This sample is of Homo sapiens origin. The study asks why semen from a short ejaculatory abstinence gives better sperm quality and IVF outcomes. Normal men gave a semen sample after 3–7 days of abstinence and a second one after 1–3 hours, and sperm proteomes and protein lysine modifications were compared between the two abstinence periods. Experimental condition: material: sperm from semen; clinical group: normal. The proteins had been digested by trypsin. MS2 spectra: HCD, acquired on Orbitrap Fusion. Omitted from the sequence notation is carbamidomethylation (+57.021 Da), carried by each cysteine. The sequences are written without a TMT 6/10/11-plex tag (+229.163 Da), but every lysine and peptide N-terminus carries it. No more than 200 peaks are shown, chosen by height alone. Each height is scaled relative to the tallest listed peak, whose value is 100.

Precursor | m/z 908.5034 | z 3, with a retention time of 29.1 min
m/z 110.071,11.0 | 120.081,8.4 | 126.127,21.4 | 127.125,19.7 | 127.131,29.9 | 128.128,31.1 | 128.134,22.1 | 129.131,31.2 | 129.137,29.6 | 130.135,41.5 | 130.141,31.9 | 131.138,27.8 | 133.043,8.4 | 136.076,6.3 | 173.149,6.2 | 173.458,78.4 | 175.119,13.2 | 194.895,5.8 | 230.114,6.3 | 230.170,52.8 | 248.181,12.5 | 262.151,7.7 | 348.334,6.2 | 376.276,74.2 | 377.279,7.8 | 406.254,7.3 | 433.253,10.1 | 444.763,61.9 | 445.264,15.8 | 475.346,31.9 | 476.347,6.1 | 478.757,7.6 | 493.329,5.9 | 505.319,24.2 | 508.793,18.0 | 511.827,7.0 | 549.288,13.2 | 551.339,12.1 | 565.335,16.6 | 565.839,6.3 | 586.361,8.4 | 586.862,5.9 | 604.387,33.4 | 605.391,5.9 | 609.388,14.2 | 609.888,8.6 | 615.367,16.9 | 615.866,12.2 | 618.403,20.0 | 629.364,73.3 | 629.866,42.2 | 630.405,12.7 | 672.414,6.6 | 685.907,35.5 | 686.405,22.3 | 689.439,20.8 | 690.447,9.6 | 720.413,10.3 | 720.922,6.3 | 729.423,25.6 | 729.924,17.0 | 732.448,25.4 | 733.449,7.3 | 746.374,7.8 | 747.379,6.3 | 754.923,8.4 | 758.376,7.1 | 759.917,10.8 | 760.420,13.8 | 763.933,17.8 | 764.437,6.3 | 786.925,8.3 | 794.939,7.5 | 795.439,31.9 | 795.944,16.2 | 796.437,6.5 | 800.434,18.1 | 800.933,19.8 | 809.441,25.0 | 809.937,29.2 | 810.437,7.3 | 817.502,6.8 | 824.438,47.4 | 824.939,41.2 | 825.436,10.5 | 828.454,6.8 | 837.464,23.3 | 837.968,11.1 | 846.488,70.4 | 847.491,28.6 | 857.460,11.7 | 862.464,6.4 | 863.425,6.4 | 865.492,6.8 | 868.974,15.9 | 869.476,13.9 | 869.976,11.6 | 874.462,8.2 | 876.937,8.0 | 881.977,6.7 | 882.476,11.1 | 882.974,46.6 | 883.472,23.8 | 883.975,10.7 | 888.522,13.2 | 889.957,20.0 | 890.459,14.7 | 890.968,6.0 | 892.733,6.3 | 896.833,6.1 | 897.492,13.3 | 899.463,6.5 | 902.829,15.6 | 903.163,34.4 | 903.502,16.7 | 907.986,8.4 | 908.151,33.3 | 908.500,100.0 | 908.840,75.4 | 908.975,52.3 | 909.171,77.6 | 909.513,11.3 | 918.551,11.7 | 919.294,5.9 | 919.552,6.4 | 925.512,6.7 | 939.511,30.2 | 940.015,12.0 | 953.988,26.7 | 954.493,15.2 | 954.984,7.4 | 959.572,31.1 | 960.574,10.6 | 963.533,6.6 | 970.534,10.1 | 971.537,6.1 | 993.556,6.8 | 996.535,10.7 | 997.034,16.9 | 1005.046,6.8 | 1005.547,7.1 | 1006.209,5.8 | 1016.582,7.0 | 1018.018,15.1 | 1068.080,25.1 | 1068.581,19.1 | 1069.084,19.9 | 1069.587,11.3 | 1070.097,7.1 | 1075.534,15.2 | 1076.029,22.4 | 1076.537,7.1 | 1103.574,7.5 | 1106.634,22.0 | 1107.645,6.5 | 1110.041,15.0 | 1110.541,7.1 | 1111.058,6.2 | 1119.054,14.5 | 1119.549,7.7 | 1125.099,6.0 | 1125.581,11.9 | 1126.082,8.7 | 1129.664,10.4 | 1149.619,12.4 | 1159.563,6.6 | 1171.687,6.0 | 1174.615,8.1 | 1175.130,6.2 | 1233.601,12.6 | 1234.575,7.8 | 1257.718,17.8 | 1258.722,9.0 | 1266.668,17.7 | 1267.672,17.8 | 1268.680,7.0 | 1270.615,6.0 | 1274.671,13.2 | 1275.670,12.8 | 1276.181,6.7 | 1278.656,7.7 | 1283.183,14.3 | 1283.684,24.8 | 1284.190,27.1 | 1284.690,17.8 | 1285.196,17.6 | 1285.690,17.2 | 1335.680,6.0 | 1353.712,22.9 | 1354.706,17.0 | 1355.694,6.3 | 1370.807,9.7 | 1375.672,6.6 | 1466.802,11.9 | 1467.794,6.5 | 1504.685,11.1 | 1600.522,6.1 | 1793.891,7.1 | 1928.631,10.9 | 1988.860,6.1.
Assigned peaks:
ion	m/z
F immonium	120.081
tag reporter	126.127
tag reporter	127.125
tag reporter	127.131
tag reporter	128.128
tag reporter	128.134
tag reporter	129.131
tag reporter	129.137
tag reporter	130.135
tag reporter	130.141
tag reporter	131.138
C(cam) immonium	133.043
whole tag	230.170
y1	376.276
y1+i	377.279
b4^2	444.763
b4^2+i	445.264
y2	475.346
y2+i	476.347
b5^2	508.793
b6^2	565.335
b6^2+i	565.839
y3	604.387
y3+i	605.391
b7^2	629.364
b7^2+i	629.866
b8^2	685.907
b8^2+i	686.405
b9-H2O^2	720.413
b9^2	729.423
b9^2+i	729.924
y4	732.448
y4+i	733.449
b10-H2O^2	800.434
b10-NH3^2	800.933
b10^2	809.441
b10^2+i	809.937
b10^2+2i	810.437
y5	846.488
y5+i	847.491
b11-NH3^2	874.462
b11^2	882.974
b11^2+i	883.472
b11^2+2i	883.975
b4	888.522
precursor-NH3^3	902.829
precursor-NH3^3+i	903.163
precursor-NH3^3+2i	903.502
precursor^3	908.500
precursor^3+i	908.840
precursor^3+2i	909.171
precursor^3+3i	909.513
b12^2	939.511
b12^2+i	940.015
y6	959.572
y6+i	960.574
b13^2	996.535
b13^2+i	997.034
b5	1016.582
y7	1106.634
y7+i	1107.645
b15^2	1125.099
b6	1129.664
b16^2	1174.615
b7	1257.718
b7+i	1258.722
y8	1266.668
y8+i	1267.672
y8+2i	1268.680
y9-H2O	1335.680
y9	1353.712
y9+i	1354.706
b8	1370.807
y10	1466.802
y10+i	1467.794
Rank 1: GKEN[Deamidated]QLQLSCFINQEVK, secure, 98%
Mods: deamidation on N4 | Formula: C111[13C]12H202N27[15N]3O36S | Calculated mass: 2722.4932 Da | Matched intensity: 54% | Bond coverage: 13 of 16 | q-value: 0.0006 | Measured neutral mass: 2722.488 Da | Order taken from the database: G1-N4